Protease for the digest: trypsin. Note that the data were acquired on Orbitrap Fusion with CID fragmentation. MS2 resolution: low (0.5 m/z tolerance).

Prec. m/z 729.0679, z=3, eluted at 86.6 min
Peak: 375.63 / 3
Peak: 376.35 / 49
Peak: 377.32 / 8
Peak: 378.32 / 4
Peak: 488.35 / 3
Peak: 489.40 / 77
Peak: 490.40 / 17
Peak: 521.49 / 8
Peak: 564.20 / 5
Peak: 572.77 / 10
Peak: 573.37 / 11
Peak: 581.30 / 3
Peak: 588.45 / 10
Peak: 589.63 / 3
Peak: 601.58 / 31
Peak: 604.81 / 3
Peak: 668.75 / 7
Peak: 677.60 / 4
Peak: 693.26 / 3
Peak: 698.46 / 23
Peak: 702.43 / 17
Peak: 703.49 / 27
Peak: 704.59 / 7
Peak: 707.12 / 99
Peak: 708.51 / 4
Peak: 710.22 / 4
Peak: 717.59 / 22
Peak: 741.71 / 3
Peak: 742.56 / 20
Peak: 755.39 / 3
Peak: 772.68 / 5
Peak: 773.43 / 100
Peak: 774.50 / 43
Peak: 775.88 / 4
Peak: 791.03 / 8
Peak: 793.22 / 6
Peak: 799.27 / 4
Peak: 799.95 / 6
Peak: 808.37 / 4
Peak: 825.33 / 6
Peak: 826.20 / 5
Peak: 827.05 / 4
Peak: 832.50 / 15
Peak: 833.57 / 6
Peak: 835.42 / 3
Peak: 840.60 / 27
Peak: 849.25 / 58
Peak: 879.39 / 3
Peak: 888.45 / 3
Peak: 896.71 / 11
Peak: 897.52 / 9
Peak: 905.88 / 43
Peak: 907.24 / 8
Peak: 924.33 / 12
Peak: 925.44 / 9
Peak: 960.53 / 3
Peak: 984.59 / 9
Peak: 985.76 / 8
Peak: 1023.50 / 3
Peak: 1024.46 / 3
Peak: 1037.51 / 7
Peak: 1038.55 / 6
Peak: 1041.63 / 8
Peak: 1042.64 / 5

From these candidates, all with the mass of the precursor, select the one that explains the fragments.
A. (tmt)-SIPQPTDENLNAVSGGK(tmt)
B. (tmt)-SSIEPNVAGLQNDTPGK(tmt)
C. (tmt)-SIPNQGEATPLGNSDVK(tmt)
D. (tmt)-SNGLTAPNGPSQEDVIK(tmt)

D, namely (tmt)-SNGLTAPNGPSQEDVIK(tmt). Looking at matched b and y ions, we get 3 for A, 2 for B, 6 for C and 17 for D.

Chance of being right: 0.99
Assignments: y1 = 376.35 | y1 isotope = 377.32 | b3 = 488.35 | y2 = 489.40 | y2 isotope = 490.40 | y8^2+ = 572.77 | y3 = 588.45 | y3 isotope = 589.63 | y9^2+ = 601.58 | b5 = 702.43 | y4 = 703.49 | y4 isotope = 704.59 | y11^2+ = 707.12 | y12^2+ = 742.56 | b6 = 773.43 | b6 isotope = 774.50 | y5 = 832.50 | y5 isotope = 833.57 | b15^2+ or y14^2+ = 849.25 | b16-H2O^2+ = 896.71 | b16^2+ = 905.88 | y6 = 960.53 | b8 = 984.59 | b9 = 1041.63 | b9 isotope = 1042.64